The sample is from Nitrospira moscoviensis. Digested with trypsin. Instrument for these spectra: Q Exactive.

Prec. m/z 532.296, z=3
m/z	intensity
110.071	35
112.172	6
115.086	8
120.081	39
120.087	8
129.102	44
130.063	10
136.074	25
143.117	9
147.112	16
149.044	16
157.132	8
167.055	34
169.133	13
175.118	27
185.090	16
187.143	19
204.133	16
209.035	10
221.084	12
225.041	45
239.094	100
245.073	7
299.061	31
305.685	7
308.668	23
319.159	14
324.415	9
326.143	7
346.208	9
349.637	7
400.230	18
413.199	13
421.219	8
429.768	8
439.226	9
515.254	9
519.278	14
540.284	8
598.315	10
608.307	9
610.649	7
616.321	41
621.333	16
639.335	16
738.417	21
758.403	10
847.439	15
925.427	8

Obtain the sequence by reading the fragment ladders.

From precursor m/z 532.296 and charge 3+, the neutral mass comes to 1593.866 Da.

The y series goes from the C-terminus, and its starting value is water plus a proton (19.018):
y1 147.112: +128.094 = K
y2 204.133: +57.021 = G
y3 319.159: +115.026 = D
y5 519.278: +200.119 = possibly L/I + S, or T + V
y6 616.321: +97.043 = P
y8 758.403: +142.082 = tentatively A + A
Mass difference, last y ion to MH+: 836.47 = a stretch of undetermined residues

Take a proton (1.007) as the start and read the b series from the N-terminus:
b? 326.143: +325.136 = a stretch of undetermined residues
b? 439.226: +113.083 = L/I
b? 540.284: +101.058 = T
b? 639.335: +99.051 = V
b? 738.417: +99.082 = V

Between the cleavages of b 738.417 and y 758.403, by the precursor mass: 99.06 = V

Putting the steps together: {325.136}LTVVV{142.082}P{200.119}DGK. This is not a full sequence. L stands for leucine or isoleucine, which have the same mass.

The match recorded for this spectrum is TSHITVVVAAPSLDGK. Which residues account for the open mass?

325.136 = TSH (calculated 325.139)
142.082 = AA (calculated 142.074)
200.119 = SL (calculated 200.116)
The peptide's calculated mass is 1593.873 Da.

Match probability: 99%
Explained peaks: 147.11 [y1]; 204.13 [y2]; 319.16 [y3]; 519.28 [y5]; 616.32 [y6]; 308.67 [y6^2+]; 758.40 [y8]; 326.14 [b3]; 439.23 [b4]; 540.28 [b5]; 639.34 [b6]; 738.42 [b7]; 129.10 [y1-H2O]; 598.32 [y6-H2O]; 421.22 [b4-H2O]; 621.33 [b6-H2O]; 413.20 [int(PSLD)]; 110.07 [immonium H]